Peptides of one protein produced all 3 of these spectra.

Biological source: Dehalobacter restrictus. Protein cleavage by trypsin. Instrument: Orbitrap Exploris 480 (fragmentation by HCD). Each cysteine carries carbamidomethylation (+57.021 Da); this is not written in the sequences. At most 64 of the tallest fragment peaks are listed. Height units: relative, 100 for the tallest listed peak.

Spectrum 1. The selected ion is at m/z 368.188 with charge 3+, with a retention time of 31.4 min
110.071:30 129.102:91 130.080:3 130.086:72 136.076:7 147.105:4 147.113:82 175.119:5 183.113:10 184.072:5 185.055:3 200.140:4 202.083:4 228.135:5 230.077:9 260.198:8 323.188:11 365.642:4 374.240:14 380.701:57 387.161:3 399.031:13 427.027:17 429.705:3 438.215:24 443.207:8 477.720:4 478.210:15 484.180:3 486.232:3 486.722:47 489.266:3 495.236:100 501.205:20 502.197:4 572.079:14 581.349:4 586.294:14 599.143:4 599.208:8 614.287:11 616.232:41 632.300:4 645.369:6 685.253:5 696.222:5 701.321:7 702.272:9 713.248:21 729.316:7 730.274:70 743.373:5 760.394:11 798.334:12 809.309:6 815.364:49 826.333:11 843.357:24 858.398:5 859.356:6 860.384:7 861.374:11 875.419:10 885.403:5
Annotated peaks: y1+ at 147.113 | y2+ at 260.198 | y3+ at 374.240 | y4+ at 489.266 | y5+ at 645.369 | y5++ at 323.188 | y6+ at 760.394 | y6++ at 380.701 | y7+ at 875.419 | y7++ at 438.215 | y8++ at 495.236 | b2+ at 228.135 | b5+ at 614.287 | b6+ at 729.316 | b7+ at 843.357 | y1-H2O+ at 129.102 | y1-NH3+ at 130.086 | y6-NH3+ at 743.373 | y7-NH3+ at 858.398 | y7-NH3++ at 429.705 | y8-H2O++ at 486.232 | y8-NH3++ at 486.722 | b7-NH3+ at 826.333 | a2+ at 200.140 | a5+ at 586.294 | a6+ at 701.321 | a7+ at 815.364 | internal-ND-CO at 202.083 | internal-ND at 230.077 | internal-DDR at 387.161 | internal-NDDR at 501.205
ID: INDDRDNLK
Posterior probability: 0.99

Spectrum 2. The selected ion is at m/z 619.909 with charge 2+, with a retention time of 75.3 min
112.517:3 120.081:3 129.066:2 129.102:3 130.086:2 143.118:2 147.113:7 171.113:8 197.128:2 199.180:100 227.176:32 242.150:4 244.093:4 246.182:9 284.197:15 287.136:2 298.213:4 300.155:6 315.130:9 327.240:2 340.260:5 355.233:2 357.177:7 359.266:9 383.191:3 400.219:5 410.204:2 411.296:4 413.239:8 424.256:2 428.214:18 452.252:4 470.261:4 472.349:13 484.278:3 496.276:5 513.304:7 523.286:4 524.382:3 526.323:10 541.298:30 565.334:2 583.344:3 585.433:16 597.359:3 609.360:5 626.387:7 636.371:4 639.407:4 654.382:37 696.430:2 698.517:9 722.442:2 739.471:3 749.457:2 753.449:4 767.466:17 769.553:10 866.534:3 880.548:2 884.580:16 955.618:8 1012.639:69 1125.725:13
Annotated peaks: y1+ at 147.113 | y2+ at 246.182 | y3+ at 359.266 | y4+ at 472.349 | y5+ at 585.433 | y6+ at 698.517 | y7+ at 769.553 | y8+ at 884.580 | y9+ at 955.618 | y10+ at 1012.639 | y11+ at 1125.725 | b2+ at 227.176 | b3+ at 284.197 | b4+ at 355.233 | b5+ at 470.261 | b6+ at 541.298 | b7+ at 654.382 | b8+ at 767.466 | b9+ at 880.548 | y1-H2O+ at 129.102 | y1-NH3+ at 130.086 | b5-H2O+ at 452.252 | b6-H2O+ at 523.286 | b7-H2O+ at 636.371 | b8-H2O+ at 749.457 | a2+ at 199.180 | a4+ at 327.240 | a6+ at 513.304 | a7+ at 626.387 | a8+ at 739.471 | internal-GA at 129.066 | internal-LG-CO at 143.118 | internal-LG at 171.113 | internal-LGA at 242.150 | internal-GAD at 244.093 | internal-AIL at 298.213 | internal-DAI at 300.155 | internal-GADA at 315.130 | internal-ILL at 340.260 | internal-LGAD at 357.177 | internal-AILL at 411.296 | internal-DAIL at 413.239
ID: ILGADAILLIVK
Posterior probability: 0.99

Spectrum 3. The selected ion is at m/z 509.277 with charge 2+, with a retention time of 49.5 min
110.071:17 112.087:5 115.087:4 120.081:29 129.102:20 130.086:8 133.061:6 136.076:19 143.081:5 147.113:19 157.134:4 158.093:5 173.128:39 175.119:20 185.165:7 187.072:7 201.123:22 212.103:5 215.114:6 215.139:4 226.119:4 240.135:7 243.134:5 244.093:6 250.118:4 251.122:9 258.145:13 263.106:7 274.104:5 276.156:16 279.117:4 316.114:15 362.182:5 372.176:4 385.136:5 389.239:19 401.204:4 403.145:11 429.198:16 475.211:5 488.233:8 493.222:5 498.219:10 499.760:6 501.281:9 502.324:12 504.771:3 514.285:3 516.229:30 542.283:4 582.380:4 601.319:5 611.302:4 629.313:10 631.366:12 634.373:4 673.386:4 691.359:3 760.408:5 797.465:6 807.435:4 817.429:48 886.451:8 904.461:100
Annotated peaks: y1+ at 147.113 | y2+ at 276.156 | y3+ at 389.239 | y4+ at 502.324 | y5+ at 631.366 | y6+ at 760.408 | y7+ at 817.429 | y8+ at 904.461 | b2+ at 201.123 | b3+ at 258.145 | b5+ at 516.229 | b6+ at 629.313 | y1-H2O+ at 129.102 | y1-NH3+ at 130.086 | y8-H2O+ at 886.451 | b3-H2O+ at 240.135 | b5-H2O+ at 498.219 | b6-H2O+ at 611.302 | a2+ at 173.128 | a5+ at 488.233 | a6+ at 601.319 | internal-GE at 187.072 | internal-EL-CO at 215.139 | internal-EL at 243.134 | internal-SGE at 274.104 | internal-GEE at 316.114 | internal-EEL at 372.176 | internal-SGEE at 403.145 | internal-GEEL at 429.198
ID: ISGEELIEK
Posterior probability: 0.99

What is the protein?
Indole-3-glycerol phosphate synthase (trpC, A0A857DIX1).

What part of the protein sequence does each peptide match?
ISGEELIEK (21-29), INDDRDNLK (36-44), ILGADAILLIVK (153-164).

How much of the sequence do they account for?
30 out of 285 residues (11%).